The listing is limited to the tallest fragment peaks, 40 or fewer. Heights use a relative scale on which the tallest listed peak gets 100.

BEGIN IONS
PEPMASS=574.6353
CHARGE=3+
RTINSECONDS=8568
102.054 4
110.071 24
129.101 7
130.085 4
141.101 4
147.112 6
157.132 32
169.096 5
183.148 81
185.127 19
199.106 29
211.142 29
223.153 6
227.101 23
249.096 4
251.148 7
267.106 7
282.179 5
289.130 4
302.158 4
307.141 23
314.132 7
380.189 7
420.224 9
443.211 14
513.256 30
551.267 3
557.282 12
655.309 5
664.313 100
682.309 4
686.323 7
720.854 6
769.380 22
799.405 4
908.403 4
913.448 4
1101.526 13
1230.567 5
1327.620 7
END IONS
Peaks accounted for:
147.112: y_1 +K
307.141: y_2 +C[Carbamidomethyl]
420.224: y_3 +L
557.282: y_4 +H
686.323: y_5 +E
799.405: y_6 +L
913.448: y_7 +N
1101.526: y_9 +ST
551.267: y_9²⁺
1230.567: y_10 +E
1327.620: y_11 +P
664.313: y_11²⁺
720.854: y_12²⁺ +L
769.380: y_13²⁺ +P
513.256: y_13³⁺
185.127: b_2 +LA
282.179: b_3 +P
129.101: y_1-H2O
130.085: y_1-NH3
289.130: y_2-H2O
655.309: y_11-H2O²⁺
157.132: a_2
141.101: int. AP-CO
169.096: int. AP
183.148: int. PL-CO
199.106: int. PE-CO
211.142: int. PL
223.153: int. HL-CO
227.101: int. PE
249.096: int. EH-H2O
251.148: int. HL
267.106: int. EH
314.132: int. PES
380.189: int. LEH
102.054: imm(E)
110.071: imm(H)
Proposed peptide: LAPLPESTNLEHLC[Carbamidomethyl]K (high, 99%)
PTMs: carbamidomethylation on C14; Theoretical neutral mass: 1720.8818 Da; Bonds covered: 12 of 14; Source protein: Pyruvate kinase (Bma-pyk-1, A0A0K0JAY7); Position in protein: 47-61; Species: Brugia malayi; Order not shown by the fragments: L1-A2, S7-T8

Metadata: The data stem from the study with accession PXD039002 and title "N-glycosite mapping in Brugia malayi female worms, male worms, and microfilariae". The sample was prepared from Brugia malayi. Conditions of this sample: material: whole worms; time: adult male; treatment: PNGase F deglycosylation in 18O water; extract: total tryptic peptides (no enrichment). The peptides come from proteins digested with trypsin. Note that the instrument was Q Exactive.